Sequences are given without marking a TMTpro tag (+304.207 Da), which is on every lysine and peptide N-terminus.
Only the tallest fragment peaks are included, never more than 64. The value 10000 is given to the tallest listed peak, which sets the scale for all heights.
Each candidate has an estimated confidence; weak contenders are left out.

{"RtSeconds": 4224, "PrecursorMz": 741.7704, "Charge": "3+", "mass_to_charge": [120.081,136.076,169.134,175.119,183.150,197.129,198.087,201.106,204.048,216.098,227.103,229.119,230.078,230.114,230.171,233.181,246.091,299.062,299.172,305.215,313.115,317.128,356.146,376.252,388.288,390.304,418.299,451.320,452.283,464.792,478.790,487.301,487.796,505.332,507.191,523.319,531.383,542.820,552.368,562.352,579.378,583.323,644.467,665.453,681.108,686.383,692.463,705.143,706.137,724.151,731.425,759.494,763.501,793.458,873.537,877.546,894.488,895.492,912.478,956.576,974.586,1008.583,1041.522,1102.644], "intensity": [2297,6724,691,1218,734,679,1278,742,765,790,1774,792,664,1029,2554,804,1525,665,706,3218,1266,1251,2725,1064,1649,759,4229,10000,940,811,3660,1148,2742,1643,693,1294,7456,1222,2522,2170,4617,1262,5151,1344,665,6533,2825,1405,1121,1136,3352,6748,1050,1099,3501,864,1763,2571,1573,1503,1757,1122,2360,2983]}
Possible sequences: {"LLLDNTQIMNALQK": "firm"}
Calculated monoisotopic mass: 2222.2954 Da; Precursor error: -2.7 ppm; Bond coverage: 13 of 13; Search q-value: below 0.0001; Organism: Homo sapiens; Observed mass: 2222.289 Da; Order taken from the database: none
Marked peaks:
m/z 198.087: NT-H2O internal
m/z 216.098: NT internal
m/z 229.119: LD internal
m/z 230.078: DN internal
m/z 230.114: TQ internal
m/z 246.091: MN internal
m/z 299.172: NAL internal
m/z 305.215: tag ion
m/z 317.128: MNA internal
m/z 390.304: a1
m/z 418.299: b1
m/z 451.320: y1
m/z 531.383: b2
m/z 562.352: y2-NH3
m/z 579.378: y2
m/z 644.467: b3
m/z 692.463: y3
m/z 759.494: b4
m/z 763.501: y4
m/z 873.537: b5
m/z 877.546: y5
m/z 956.576: b6-H2O
m/z 974.586: b6
m/z 1008.583: y6
m/z 1102.644: b7

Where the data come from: organism=Homo sapiens. enzyme=trypsin. MS2 spectra: HCD, acquired on Orbitrap Exploris 480.